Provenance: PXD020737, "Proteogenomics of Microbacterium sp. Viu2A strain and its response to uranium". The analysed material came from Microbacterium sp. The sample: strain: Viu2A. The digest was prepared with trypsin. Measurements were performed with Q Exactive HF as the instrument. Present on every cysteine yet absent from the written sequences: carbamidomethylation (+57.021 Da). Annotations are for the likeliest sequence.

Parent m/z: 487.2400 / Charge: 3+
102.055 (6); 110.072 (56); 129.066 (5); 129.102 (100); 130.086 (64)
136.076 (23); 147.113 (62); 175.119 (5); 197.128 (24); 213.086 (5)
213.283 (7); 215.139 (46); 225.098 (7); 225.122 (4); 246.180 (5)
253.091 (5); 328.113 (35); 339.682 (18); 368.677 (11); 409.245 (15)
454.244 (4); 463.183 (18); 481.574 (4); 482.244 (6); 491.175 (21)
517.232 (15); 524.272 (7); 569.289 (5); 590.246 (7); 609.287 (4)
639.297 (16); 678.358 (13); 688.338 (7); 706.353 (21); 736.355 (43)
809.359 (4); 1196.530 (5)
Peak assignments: 102.055 -> a1; 110.072 -> Imm-H; 129.102 -> y1-H2O; 130.086 -> y1-NH3; 136.076 -> Imm-Y; 147.113 -> y1; 213.086 -> internal-PD; 215.139 -> a2; 225.098 -> internal-SH; 225.122 -> b2-H2O; 246.180 -> y2; 328.113 -> internal-PDD; 368.677 -> y6++; 409.245 -> y3; 481.574 -> parent-NH3+++; 491.175 -> internal-PDDY; 517.232 -> b9-H2O++; 524.272 -> y4; 569.289 -> b5-H2O; 590.246 -> internal-PDDYV; 609.287 -> y10++; 639.297 -> y5; 706.353 -> b6-H2O; 736.355 -> y6; 1196.530 -> b10-H2O
Likeliest peptide: EIKESHPDDYVK
Estimated confidence: 99%
Modified residues: none
Monoisotopic mass: 1458.6991 Da
Error: -0.6 ppm
Matched intensity: 83%
Bond coverage: 7 of 11
Measured neutral mass: 1458.698 Da
Order not shown by the fragments: E1-I2, K3-H6